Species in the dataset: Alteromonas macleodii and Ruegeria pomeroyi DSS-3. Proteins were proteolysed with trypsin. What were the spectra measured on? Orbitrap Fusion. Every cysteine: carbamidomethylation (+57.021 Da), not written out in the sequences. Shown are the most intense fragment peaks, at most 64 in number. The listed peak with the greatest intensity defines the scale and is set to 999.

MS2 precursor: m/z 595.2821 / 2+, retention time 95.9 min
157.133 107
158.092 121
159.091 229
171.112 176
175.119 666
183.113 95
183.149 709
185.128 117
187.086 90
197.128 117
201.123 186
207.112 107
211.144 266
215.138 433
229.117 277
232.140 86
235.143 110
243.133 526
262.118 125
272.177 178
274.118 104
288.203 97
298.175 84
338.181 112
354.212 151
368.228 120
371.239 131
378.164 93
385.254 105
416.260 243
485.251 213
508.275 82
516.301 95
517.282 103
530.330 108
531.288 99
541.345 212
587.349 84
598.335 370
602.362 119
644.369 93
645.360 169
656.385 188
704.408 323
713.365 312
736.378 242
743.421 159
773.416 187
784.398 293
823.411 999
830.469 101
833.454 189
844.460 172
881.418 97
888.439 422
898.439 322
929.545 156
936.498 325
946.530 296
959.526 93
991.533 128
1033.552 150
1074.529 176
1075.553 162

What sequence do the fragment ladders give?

From precursor m/z 595.2821 and charge 2+, the neutral mass comes to 1188.550 Da.

The y-ion series, read from the C-terminus, with a start of 19.018 (water plus a proton):
y1 175.119: +156.101 = R
y2 338.181: +163.062 = Y
y3 485.251: +147.070 = F
y4 598.335: +113.084 = L/I
y5 713.365: +115.030 = D
y6 784.398: +71.033 = A
y7 898.439: +114.041 = N
From the final y ion to the whole peptide (MH+): 291.12 = a gap that could be Q + Y

That gives [gap 291.12]NADLFYR; these steps do not settle the rest. L = Leu or Ile.

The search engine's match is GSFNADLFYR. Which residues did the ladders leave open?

- GSF: calculated 291.122, observed 291.12
The whole peptide comes to 1188.556 Da, against 1188.550 measured.

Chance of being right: 0.99
Ions assigned:
158.092: y1-NH3+
175.119: y1+
274.118: b3-H2O+
338.181: y2+
485.251: y3+
598.335: y4+
713.365: y5+
784.398: y6+
881.418: y7-NH3+
898.439: y7+
Probable second peptide in the scan: GVPLSGYMPIR/2 at m/z 595.32, with y2+ 288.203, y3+ 385.254, y6+ 736.378, y7+ 823.411, y8+ 936.498, y9+ 1033.552